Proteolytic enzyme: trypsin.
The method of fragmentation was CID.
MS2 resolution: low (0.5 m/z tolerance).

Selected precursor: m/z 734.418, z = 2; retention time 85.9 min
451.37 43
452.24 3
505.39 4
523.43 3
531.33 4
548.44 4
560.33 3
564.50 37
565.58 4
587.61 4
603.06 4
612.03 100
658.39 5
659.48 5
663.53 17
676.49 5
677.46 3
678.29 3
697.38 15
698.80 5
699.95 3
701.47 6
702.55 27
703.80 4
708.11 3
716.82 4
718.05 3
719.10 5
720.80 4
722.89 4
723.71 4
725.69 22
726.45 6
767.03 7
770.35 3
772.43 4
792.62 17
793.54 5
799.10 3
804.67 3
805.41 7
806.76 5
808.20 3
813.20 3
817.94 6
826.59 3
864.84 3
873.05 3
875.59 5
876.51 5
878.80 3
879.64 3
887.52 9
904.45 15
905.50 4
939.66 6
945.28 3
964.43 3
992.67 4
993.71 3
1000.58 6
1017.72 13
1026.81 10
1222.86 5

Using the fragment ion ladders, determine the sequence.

The precursor sits at m/z 734.418 with charge 2+, so the neutral mass is 1466.821 Da.

y fragments, read from the C-terminus, starting with one water and one proton (19.018):
y1 451.37: +432.35 = K(+304.21)
y2 564.50: +113.13 = L/I
y3 663.53: +99.03 = V
y4 792.62: +129.09 = E
y5 939.66: +147.04 = F
y6 1026.81: +87.15 = S
y8 1222.86: +196.05 = a gap that could be P + V
Subtracting the last y ion from MH+: 244.97 = a gap that could be M + N

b series, N-terminal residue first, counted from a proton (1.007):
b 676.49: +675.48 = a gap of unknown composition
b 805.41: +128.92 = E
b 904.45: +99.04 = V
b 1017.72: +113.27 = L/I
What remains between the final b ion and the whole peptide (MH+, less water)? 432.10 = K(+304.21)

Result: {244.97}{196.05}SFEVLK[+304.2071], incomplete where a mass is shown. Leu and Ile weigh the same, so both are written L.

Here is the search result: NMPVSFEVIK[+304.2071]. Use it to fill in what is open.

244.97 Da is NM, whose residues add up to 245.083.
196.05 Da is PV, whose residues add up to 196.121.
Peptide mass: 1466.813 Da (calculated).

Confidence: 99%
Ion assignments:
- y1, 451.37
- y2, 564.50
- y3, 663.53
- y4, 792.62
- y5, 939.66
- y6, 1026.81
- y8, 1222.86
- y8++, 612.03
- b6, 676.49
- b7, 805.41
- b8, 904.45
- b9, 1017.72
- b6-H2O, 658.39
- b8-NH3, 887.52
- b9-NH3, 1000.58
- p-H2O++, 725.69
- y1 13C, 452.24
- y2 13C, 565.58
- y4 13C, 793.54
- b8 13C, 905.50